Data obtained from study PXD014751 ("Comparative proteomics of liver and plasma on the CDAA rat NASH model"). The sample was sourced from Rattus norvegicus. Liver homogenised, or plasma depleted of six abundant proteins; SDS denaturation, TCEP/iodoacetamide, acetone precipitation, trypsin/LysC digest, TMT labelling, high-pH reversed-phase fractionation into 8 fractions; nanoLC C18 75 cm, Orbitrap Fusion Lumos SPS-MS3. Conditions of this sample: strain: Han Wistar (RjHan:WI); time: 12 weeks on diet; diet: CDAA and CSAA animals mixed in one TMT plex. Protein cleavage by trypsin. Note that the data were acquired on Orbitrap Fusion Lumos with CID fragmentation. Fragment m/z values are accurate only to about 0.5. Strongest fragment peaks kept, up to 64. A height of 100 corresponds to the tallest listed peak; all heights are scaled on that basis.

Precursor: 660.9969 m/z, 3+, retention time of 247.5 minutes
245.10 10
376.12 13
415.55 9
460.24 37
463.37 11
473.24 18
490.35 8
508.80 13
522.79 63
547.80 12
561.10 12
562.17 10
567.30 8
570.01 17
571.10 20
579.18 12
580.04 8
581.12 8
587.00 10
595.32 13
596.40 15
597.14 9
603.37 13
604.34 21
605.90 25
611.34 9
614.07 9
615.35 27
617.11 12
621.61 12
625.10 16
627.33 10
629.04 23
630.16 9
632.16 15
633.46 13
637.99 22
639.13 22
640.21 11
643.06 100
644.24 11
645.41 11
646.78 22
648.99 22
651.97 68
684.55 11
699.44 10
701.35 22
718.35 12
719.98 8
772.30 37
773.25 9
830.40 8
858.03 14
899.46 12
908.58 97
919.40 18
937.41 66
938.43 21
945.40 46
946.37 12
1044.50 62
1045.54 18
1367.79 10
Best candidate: (tmt)-EVGWEDVPIIAM(ox)ETF
Confidence: fairly confident
Competing matches: none
PTMs: a TMT 6/10/11-plex tag on the N-terminus and oxidation on M12; Monoisotopic mass: 1979.9753 Da; Precursor error: -3.3 ppm; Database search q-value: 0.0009; Taxon: Rattus norvegicus; Precursor neutral mass: 1979.969 Da; Peptide ends: one end was not made by the enzyme
Peak assignments:
b14²⁺: 908.58
y8: 937.41
b7²⁺: 522.79
b7: 1044.50
b6: 945.40
b4: 701.35
y8+i: 938.43
b7+i: 1045.54
b13²⁺: 858.03
b6+i: 946.37
b14-H2O²⁺: 899.46
b10²⁺: 684.55
b10: 1367.79
y5: 614.07
b11²⁺: 719.98
b5: 830.40